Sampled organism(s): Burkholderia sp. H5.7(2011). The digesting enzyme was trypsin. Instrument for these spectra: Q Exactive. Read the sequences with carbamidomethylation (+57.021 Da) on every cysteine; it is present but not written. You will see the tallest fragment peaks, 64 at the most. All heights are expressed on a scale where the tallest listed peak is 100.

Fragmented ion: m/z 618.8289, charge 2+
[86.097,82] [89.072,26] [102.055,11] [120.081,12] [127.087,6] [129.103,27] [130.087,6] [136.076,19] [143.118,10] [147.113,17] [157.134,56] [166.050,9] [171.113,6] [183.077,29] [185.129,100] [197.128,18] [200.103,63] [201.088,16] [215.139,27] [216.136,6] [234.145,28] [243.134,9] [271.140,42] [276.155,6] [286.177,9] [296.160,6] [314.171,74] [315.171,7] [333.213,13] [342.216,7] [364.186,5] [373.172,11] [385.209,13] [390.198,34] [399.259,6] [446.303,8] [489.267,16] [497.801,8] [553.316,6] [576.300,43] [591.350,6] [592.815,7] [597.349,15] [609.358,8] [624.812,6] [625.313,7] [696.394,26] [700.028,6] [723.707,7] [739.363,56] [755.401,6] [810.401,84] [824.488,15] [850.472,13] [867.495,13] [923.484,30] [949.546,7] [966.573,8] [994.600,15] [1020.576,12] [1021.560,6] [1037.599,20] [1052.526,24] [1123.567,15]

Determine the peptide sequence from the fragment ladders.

Precursor m/z 618.8289 at 2+ works out to 1235.643 Da neutral mass.

y ions read from the C-terminal end; the starting point is water plus a proton (19.018):
y1 147.113: +128.095 = K
y2 276.155: +129.042 = E
y3 390.198: +114.043 = N
y4 489.267: +99.069 = V
y5 576.300: +87.033 = S
y6 739.363: +163.063 = Y
y7 810.401: +71.038 = A
y8 923.484: +113.083 = L/I
y9 1052.526: +129.042 = E
y10 1123.567: +71.041 = A
Taking the last y ion from MH+ leaves 113.08 = L/I

b ions in order from the N-terminus, measured from a proton (1.007):
b2 185.129: +184.122 = a gap that may be A + L/I (this step gives no order)
b3 314.171: +129.042 = E

Calculated mass 1235.640 Da; matched peptide LAEIAYSVNEK. The masses do not tell L from I, so that choice is not read from the ladders.

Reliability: firm, 99%
Peak assignments:
m/z 147.113: y1
m/z 276.155: y2
m/z 390.198: y3
m/z 489.267: y4
m/z 576.300: y5
m/z 739.363: y6
m/z 810.401: y7
m/z 923.484: y8
m/z 1052.526: y9
m/z 1123.567: y10
m/z 185.129: b2
m/z 314.171: b3
m/z 129.103: y1-H2O
m/z 130.087: y1-NH3
m/z 373.172: y3-NH3
m/z 296.160: b3-H2O
m/z 157.134: a2
m/z 286.177: a3
m/z 183.077: internal AE-H2O
m/z 201.088: internal AE
m/z 215.139: internal EI-CO
m/z 243.134: internal EI
m/z 385.209: internal AEIA
m/z 86.097: imm L/I
m/z 102.055: imm E
m/z 136.076: imm Y